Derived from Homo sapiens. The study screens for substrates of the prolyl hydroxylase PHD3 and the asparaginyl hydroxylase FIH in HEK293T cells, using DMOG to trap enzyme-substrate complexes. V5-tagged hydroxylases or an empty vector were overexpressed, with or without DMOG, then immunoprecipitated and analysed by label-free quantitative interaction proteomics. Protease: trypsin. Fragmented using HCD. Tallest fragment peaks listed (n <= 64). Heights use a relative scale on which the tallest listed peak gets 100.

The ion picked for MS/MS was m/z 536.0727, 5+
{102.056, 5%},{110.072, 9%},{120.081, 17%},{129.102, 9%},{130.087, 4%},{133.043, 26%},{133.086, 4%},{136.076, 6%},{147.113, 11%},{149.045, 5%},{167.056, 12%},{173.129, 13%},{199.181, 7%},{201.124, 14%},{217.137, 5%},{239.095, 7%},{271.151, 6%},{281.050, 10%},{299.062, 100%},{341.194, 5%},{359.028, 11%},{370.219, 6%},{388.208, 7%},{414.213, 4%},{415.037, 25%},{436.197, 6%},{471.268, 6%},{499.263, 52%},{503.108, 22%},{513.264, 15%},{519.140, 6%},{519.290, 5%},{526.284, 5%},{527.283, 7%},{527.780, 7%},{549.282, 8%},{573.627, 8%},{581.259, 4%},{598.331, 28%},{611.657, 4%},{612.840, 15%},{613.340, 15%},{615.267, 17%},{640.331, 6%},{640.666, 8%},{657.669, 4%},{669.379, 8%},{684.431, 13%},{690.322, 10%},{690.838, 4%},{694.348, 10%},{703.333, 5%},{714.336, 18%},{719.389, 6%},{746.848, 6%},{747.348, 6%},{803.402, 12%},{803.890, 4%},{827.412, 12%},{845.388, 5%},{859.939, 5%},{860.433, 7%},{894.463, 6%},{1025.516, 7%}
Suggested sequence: NRVEVC[Carbamidomethyl]SLLLSHGADPTLVNC[Carbamidomethyl]HGK, probability 99%
Elemental formula: C112H186N36O36S2
Calculated mass: 2675.3272 Da
Explained intensity: 45%
Backbone bonds with an ion: 16 of 23
Species: Homo sapiens
Neutral mass: 2675.327 Da
Marked peaks: 147.11 [y1], 341.19 [y3], 615.27 [y5], 714.34 [y6], 827.41 [y7], 414.21 [y7++], 1025.52 [y9], 513.26 [y9++], 703.33 [y13++], 746.85 [y14++], 803.40 [y15++], 859.94 [y16++], 573.63 [y16+++], 640.33 [y18+++], 271.15 [b2], 370.22 [b3], 499.26 [b4], 598.33 [b5], 845.39 [b7], 129.10 [y1-H2O], 130.09 [y1-NH3], 527.28 [b9-H2O++], 471.27 [a4], 102.06 [imm E], 110.07 [imm H], 133.04 [imm C(cam)], 527.78 [b9-H2O++ isotope], 640.67 [y18+++ isotope], 747.35 [y14++ isotope], 860.43 [y16++ isotope]